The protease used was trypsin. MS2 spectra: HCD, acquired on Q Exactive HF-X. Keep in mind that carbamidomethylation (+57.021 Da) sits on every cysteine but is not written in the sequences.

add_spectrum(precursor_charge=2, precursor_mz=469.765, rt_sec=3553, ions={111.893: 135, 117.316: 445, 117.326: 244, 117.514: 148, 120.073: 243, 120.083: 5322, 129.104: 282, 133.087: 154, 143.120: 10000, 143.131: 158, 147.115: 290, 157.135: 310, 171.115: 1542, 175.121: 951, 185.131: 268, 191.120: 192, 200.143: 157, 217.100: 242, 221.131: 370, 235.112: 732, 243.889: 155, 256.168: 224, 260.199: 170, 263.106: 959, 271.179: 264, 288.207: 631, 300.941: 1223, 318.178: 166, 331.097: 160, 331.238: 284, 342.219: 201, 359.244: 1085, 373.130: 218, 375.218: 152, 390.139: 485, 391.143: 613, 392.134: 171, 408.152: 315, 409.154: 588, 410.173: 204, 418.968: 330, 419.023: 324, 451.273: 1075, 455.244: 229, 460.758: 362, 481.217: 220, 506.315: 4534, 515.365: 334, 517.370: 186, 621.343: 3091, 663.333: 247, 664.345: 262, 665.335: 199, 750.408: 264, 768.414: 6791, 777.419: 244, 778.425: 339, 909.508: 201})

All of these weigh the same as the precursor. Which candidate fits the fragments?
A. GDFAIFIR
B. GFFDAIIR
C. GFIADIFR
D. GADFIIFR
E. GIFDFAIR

Choice E (GIFDFAIR).

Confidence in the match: 99%
Matched peaks:
120.083,immonium F
143.120,a2
157.135,AI-CO internal
171.115,b2
175.121,y1
185.131,AI internal
235.112,FD-CO internal
263.106,FD internal
271.179,y2-NH3
288.207,y2
342.219,y3-NH3
359.244,y3
410.173,FDF internal
460.758,precursor-H2O(2+)
481.217,FDFA internal
506.315,y4
621.343,y5
750.408,y6-H2O
768.414,y6